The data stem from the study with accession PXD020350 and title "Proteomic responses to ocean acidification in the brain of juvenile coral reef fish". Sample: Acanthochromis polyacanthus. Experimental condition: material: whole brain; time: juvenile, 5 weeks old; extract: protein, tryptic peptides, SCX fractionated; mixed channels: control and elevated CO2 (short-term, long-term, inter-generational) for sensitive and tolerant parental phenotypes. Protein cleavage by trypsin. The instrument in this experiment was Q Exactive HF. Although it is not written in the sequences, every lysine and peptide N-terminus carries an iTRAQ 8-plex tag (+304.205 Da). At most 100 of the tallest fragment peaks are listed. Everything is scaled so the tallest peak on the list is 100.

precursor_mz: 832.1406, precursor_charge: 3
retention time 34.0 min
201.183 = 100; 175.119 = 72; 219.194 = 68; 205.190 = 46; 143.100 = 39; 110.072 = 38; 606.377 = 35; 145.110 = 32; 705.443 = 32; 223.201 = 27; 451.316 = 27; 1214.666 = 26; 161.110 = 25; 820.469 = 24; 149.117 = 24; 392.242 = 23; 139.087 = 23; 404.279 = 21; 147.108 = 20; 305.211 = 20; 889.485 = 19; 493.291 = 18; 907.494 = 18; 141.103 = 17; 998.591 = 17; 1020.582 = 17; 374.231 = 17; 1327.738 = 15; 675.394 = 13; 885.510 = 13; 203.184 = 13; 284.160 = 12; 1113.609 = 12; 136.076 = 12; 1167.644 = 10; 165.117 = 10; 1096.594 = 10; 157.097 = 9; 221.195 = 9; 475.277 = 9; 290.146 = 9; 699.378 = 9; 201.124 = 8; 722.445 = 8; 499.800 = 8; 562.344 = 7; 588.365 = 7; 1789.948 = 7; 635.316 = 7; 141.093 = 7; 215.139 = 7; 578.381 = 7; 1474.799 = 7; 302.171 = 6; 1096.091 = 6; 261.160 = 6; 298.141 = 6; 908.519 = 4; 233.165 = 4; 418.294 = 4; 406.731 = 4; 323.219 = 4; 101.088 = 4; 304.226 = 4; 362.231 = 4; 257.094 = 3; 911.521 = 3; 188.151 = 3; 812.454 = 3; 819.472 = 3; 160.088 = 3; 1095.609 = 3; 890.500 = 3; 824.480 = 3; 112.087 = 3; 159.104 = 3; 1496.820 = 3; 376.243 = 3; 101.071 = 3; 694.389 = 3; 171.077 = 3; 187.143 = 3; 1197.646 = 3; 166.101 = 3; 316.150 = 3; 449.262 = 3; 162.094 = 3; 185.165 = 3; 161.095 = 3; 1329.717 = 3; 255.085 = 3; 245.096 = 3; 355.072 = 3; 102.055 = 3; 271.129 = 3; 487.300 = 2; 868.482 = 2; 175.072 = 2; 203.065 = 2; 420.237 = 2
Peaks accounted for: 175.119 = y1 +R | 290.146 = y2 +D | 722.445 = y3 +K | 885.510 = y4 +Y | 998.591 = y5 +L | 499.800 = y5++ | 1113.609 = y6 +D | 1214.666 = y7 +T | 1327.738 = y8 +L | 1474.799 = y9 +F | 1789.948 = y12 +N[Deamidated]SL | 392.242 = b1 +S | 493.291 = b2 +T | 606.377 = b3 +L | 705.443 = b4 +V | 820.469 = b5 +N[Deamidated] | 907.494 = b6 +S | 1020.582 = b7 +L | 1167.644 = b8 +F | 1496.820 = b11 +LTD | 868.482 = y4-NH3 | 1095.609 = y6-H2O | 1096.594 = y6-NH3 | 1197.646 = y7-NH3 | 475.277 = b2-H2O | 588.365 = b3-H2O | 889.485 = b6-H2O | 578.381 = a3 | 298.141 = internal N[Deamidated]SL-H2O | 316.150 = internal N[Deamidated]SL | 824.480 = internal DLYK | 112.087 = imm(R-NH3) | 136.076 = imm(Y) | 305.211 = whole tag
Match: STLVN[Deamidated]SLFLTDLYKDR (99%)
Modifications: deamidation on N5 | Formula: C99[13C]14H184N26[15N]2O34 | Error: +2.4 ppm | Share of listed intensity explained: 39% | Bond coverage: 15 of 15 | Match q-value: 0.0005 | Order not shown by the fragments: none